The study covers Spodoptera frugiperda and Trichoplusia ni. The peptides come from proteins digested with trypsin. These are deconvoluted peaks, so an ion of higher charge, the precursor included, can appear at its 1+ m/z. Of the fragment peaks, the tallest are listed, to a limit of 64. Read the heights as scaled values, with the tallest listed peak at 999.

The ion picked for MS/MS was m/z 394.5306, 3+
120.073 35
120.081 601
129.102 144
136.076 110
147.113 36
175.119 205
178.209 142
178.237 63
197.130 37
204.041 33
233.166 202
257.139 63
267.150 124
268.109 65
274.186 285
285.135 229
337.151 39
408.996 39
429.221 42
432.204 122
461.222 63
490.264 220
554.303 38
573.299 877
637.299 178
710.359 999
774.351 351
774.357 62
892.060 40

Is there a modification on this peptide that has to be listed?
Yes, as follows: oxidation on M5.

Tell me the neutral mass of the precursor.
It is 1180.570 Da, since (m/z − 1.00728) × 3 gives that value.

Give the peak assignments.
120.081 (imm. F) | 175.119 (y1) | 233.166 (a2) | 274.186 (y2) | 432.204 (int. FFH) | 461.222 (y7++) | 490.264 (y4) | 573.299 (y5-CH4SO) | 637.299 (y5) | 710.359 (y6-CH4SO) | 774.357 (y6)

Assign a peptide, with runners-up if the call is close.
LFFHM[Oxidation]SEVR, 99%

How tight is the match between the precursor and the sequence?
m/z calculated: 394.5306. Resulting error: 0.0 ppm.